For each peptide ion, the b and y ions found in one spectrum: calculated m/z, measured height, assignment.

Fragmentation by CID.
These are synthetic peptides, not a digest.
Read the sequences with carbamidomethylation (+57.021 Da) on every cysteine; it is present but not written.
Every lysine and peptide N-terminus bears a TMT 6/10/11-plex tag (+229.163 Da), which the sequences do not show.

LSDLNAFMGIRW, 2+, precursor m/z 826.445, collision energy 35
(343.254, 98) b1
(361.198, 22) y2
(430.286, 76) b2
(440.729, 22) y7++
(474.282, 22) y3
(531.304, 43) y4
(545.313, 956) b3
(554.292, 22) y9++
(658.397, 206) b4
(662.344, 65) y5
(724.400, 500) b11++
(772.440, 217) b5
(809.413, 109) y6
(843.477, 195) b6
(880.450, 109) y7
(990.546, 185) b7
(994.493, 119) y8
(1107.577, 999) y9
(1121.586, 119) b8
(1178.608, 119) b9
(1222.604, 65) y10
(1291.692, 98) b10
(1309.636, 271) y11

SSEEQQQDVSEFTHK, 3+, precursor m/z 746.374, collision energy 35
(257.171, 240) y2++
(307.695, 120) y3++
(317.202, 50) b1
(376.276, 659) y1
(381.229, 140) y4++
(404.234, 100) b2
(445.750, 80) y5++
(489.266, 340) y6++
(513.335, 999) y2
(533.277, 430) b3
(538.801, 380) y7++
(596.314, 180) y8++
(614.382, 839) y3
(660.343, 80) y9++
(662.319, 599) b4
(724.373, 120) y10++
(761.451, 509) y4
(788.402, 30) y11++
(790.378, 749) b5
(852.923, 30) y12++
(890.493, 320) y5
(917.444, 140) y13++
(918.437, 659) b6
(931.424, 210) b14++
(960.960, 80) y14++
(977.525, 779) y6
(1046.495, 220) b7
(1076.594, 110) y7
(1161.522, 579) b8
(1191.621, 150) y8
(1260.591, 340) b9
(1319.679, 30) y9
(1347.623, 100) b10
(1476.665, 130) b11
(1623.734, 60) b12
(1724.781, 80) b13

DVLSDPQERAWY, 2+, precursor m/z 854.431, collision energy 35
(345.197, 80) b1
(444.266, 50) b2
(557.350, 60) b3
(595.299, 40) y4
(635.335, 30) b9++
(644.382, 40) b4
(670.854, 20) b10++
(724.341, 10) y5
(759.409, 859) b5
(763.894, 150) b11++
(949.453, 999) y7
(984.520, 10) b7
(1064.480, 10) y8
(1113.562, 20) b8
(1151.512, 30) y9
(1264.596, 30) y10
(1363.664, 30) y11

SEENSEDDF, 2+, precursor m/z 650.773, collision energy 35
(281.113, 238) y2
(317.202, 262) b1
(396.140, 238) y3
(446.245, 155) b2
(525.183, 119) y4
(575.287, 357) b3
(612.215, 321) y5
(689.330, 464) b4
(726.258, 226) y6
(776.362, 404) b5
(855.300, 48) y7
(905.405, 868) b6
(1020.432, 452) b7
(1135.459, 999) b8

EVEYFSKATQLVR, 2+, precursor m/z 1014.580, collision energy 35
(359.213, 182) b1
(387.271, 45) y3
(458.281, 318) b2
(566.356, 45) y8++
(587.324, 454) b3
(616.378, 136) y5
(639.890, 45) y9++
(687.415, 136) y6
(721.422, 590) y10++
(750.387, 363) b4
(757.419, 136) b9++
(785.943, 272) y11++
(821.448, 318) b10++
(835.477, 863) y12++
(877.990, 545) b11++
(897.456, 272) b5
(927.524, 999) b12++
(984.488, 772) b6
(1044.673, 136) y7
(1131.705, 363) y8
(1278.773, 409) y9
(1341.745, 272) b7
(1412.783, 182) b8
(1441.836, 726) y10
(1513.830, 91) b9
(1570.879, 363) y11
(1641.889, 136) b10
(1669.948, 272) y12
(1754.973, 45) b11
(1854.041, 863) b12

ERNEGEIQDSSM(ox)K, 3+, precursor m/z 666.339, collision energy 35
(376.276, 105) y1
(379.703, 105) b4++
(472.735, 158) b6++
(529.277, 53) b7++
(593.307, 158) b8++
(610.343, 53) y3
(650.820, 999) b9++
(694.336, 158) b10++
(697.375, 210) y4
(737.852, 105) b11++
(812.402, 105) y5

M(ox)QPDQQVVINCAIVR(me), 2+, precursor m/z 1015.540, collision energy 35
(377.206, 200) b1
(401.287, 20) y3
(472.324, 30) y4
(505.264, 260) b2
(529.313, 20) y9++
(602.317, 20) b3
(632.355, 60) y5
(714.885, 10) y12++
(717.344, 509) b4
(746.398, 250) y6
(763.411, 20) y13++
(845.402, 70) b5
(859.482, 350) y7
(958.550, 290) y8
(973.461, 110) b6
(1057.619, 170) y9
(1072.529, 190) b7
(1171.598, 220) b8
(1185.677, 130) y10
(1284.682, 140) b9
(1313.736, 999) y11
(1398.725, 40) b10
(1428.763, 40) y12
(1525.816, 679) y13
(1558.755, 10) b11
(1629.793, 10) b12
(1653.874, 110) y14
(1742.877, 20) b13
(1841.945, 70) b14

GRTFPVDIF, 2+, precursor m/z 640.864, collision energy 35
(444.269, 30) b6++
(493.266, 10) y4
(501.782, 999) b7++
(544.340, 20) b3
(558.324, 140) b8++
(590.318, 10) y5
(691.409, 20) b4
(887.530, 10) b6
(1002.557, 20) b7

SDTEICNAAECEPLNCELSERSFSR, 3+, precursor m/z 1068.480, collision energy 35
(326.680, 80) y5++
(432.229, 240) b2
(491.259, 80) y8++
(496.251, 80) y4
(533.277, 80) b3
(555.781, 80) y9++
(635.796, 40) y10++
(652.353, 80) y5
(662.319, 240) b4
(692.817, 40) y11++
(775.404, 200) b5
(781.395, 40) y6
(797.886, 999) y13++
(862.407, 80) y14++
(868.427, 80) y7
(935.434, 280) b6
(942.422, 599) y15++
(981.511, 160) y8
(1006.944, 160) y16++
(1042.462, 280) y17++
(1049.477, 400) b7
(1077.981, 120) y18++
(1120.514, 200) b8
(1135.002, 80) y19++
(1191.551, 280) b9
(1215.018, 80) y20++
(1271.560, 559) y21++
(1320.594, 280) b10
(1336.081, 40) y22++
(1354.594, 80) b21++
(1384.627, 80) y11
(1386.605, 999) y23++
(1398.110, 80) b22++
(1444.118, 320) y24++
(1480.625, 120) b11
(1515.160, 519) b24++
(1594.764, 80) y13
(1609.667, 440) b12
(1706.720, 40) b13

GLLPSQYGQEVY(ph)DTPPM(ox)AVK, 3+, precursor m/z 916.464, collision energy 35
(287.192, 20) b1
(376.276, 320) y1
(395.738, 40) y5++
(400.276, 60) b2
(444.265, 979) y6++
(475.344, 90) y2
(513.360, 410) b3
(546.381, 80) y3
(552.302, 20) y8++
(673.817, 130) y9++
(693.417, 160) y4
(697.445, 40) b5
(723.351, 80) y10++
(787.872, 30) y11++
(790.469, 210) y5
(825.503, 80) b6
(851.902, 100) y12++
(880.412, 30) y13++
(887.522, 999) y6
(988.567, 80) b7
(988.570, 120) y7
(1025.973, 20) y15++
(1045.588, 50) b8
(1069.489, 30) y16++
(1103.597, 170) y8
(1118.016, 10) y17++
(1173.646, 80) b9
(1174.558, 20) y18++
(1302.689, 90) b10
(1346.626, 130) y9
(1401.758, 250) b11
(1445.695, 10) y10
(1644.787, 70) b12
(1759.814, 50) y13
(1860.862, 190) b14

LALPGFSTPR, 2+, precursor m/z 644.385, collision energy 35
(272.172, 57) y2
(343.254, 310) b1
(373.219, 23) y3
(414.291, 562) b2
(460.251, 23) y4
(527.375, 781) b3
(607.320, 23) y5
(624.428, 23) b4
(664.341, 34) y6
(681.450, 80) b5
(761.394, 999) y7
(828.518, 103) b6
(874.478, 241) y8
(915.550, 80) b7
(945.515, 494) y9
(1016.598, 172) b8
(1113.651, 23) b9